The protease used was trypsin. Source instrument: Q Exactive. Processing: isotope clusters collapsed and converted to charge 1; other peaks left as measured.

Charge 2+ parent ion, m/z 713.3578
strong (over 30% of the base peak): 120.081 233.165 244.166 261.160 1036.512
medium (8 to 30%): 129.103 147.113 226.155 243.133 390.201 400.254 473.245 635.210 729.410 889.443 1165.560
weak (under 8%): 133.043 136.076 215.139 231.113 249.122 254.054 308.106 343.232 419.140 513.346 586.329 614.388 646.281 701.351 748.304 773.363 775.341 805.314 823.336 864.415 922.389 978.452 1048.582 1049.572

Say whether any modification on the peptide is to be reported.
Yes, this peptide carries carbamidomethylation on C5.

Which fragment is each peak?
{"Imm-F": 120.081, "y1-H2O": 129.103, "Imm-C(cam)": 133.043, "y1": 147.113, "internal-TI": 215.139, "y2-H2O": 226.155, "a2": 233.165, "internal-LE": 243.133, "y2": 244.166, "b2": 261.160, "internal-FC(cam)": 308.106, "y3": 343.232, "b3": 390.201, "y4": 400.254, "y5": 513.346, "y6": 614.388, "y7": 729.410, "y8": 889.443, "y9": 1036.512, "y10": 1165.560}

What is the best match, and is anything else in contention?
* FLEFC(cam)DTIGVPK [secure]